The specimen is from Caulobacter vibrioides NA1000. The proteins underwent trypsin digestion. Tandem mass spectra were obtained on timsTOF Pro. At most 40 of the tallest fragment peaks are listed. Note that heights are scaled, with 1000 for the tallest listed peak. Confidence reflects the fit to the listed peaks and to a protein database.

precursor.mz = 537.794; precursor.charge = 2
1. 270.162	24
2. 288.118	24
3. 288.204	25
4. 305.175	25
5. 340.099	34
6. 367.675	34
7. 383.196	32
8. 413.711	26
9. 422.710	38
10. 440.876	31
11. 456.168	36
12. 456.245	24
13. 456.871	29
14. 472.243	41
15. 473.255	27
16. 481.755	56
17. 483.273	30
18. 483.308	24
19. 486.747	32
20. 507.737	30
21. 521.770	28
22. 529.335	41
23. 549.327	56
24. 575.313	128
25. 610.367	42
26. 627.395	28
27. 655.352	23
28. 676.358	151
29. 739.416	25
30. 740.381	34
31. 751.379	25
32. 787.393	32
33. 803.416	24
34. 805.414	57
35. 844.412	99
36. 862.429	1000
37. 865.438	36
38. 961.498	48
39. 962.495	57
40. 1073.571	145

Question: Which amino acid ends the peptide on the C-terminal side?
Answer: The residue is arginine (R).

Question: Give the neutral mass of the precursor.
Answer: 1073.573 Da, calculated as (m/z − 1.00728) × 2.

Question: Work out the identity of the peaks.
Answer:
y2	288.204
y5	575.313
y6	676.358
y7	805.414
y8	862.429
y9	961.498
b8	787.393
y8-H2O	844.412
y8-H2O 2+	422.710
y9-H2O 2+	472.243
int. GET	288.118
y9 M+1	962.495

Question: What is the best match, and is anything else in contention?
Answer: LVGETGETLR (99%)

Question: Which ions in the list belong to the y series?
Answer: y2, y5, y6, y7, y8 and y9.